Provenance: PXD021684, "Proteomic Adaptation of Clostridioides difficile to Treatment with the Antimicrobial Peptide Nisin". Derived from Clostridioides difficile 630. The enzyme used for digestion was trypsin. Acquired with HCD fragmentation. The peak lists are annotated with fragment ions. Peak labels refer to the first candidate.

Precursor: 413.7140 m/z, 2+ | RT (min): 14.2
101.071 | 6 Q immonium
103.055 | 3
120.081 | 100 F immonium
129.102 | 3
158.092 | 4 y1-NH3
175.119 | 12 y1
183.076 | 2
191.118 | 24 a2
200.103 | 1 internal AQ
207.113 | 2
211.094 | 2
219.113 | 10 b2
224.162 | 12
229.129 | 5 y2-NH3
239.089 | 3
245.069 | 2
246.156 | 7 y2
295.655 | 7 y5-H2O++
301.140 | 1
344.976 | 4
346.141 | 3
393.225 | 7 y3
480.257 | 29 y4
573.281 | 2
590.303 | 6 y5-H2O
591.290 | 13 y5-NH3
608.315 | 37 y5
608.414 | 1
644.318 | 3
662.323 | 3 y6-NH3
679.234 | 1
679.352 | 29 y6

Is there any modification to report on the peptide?
Negative.

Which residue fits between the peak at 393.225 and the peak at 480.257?
The interval measures 87.032 and matches serine (S), residue mass 87.032.

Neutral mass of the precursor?
M = (m/z − 1.00728) × 2 = 825.413 Da.

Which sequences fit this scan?
FAQSFAR
Estimated confidence: very strong, 99%